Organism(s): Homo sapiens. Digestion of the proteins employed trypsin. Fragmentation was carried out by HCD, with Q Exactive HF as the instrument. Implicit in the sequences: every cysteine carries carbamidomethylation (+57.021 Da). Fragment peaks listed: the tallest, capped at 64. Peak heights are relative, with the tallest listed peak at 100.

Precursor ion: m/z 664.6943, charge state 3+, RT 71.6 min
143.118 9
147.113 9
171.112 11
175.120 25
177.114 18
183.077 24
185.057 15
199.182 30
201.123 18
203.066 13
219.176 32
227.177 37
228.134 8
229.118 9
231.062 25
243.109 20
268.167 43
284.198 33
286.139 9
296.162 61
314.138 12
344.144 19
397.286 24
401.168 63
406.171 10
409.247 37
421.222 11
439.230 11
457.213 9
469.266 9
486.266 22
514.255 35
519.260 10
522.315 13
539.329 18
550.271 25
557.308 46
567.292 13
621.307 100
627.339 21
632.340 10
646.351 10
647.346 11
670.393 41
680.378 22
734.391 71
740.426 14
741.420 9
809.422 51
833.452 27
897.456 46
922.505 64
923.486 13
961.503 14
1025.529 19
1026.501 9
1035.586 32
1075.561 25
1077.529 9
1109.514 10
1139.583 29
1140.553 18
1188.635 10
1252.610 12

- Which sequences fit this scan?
  DDIGIILINQYIAEM[Oxidation]VR 99%

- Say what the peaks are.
  175.12 y1, 421.22 y3, 550.27 y4, 621.31 y5, 734.39 y6, 897.46 y7, 231.06 b2, 344.14 b3, 401.17 b4, 514.26 b5, 627.34 b6, 740.43 b7, 486.27 y4-CH4SO, 557.31 y5-CH4SO, 670.39 y6-CH4SO, 833.45 y7-CH4SO, 1075.56 y9-CH4SO, 203.07 a2, 284.20 int. IGI, 286.14 int. DIG, 397.29 int. IGII, 519.26 int. INQY

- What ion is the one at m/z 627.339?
  What appears at m/z 627.339 is b6, namely the first 6 residues (DDIGII), charge 1+.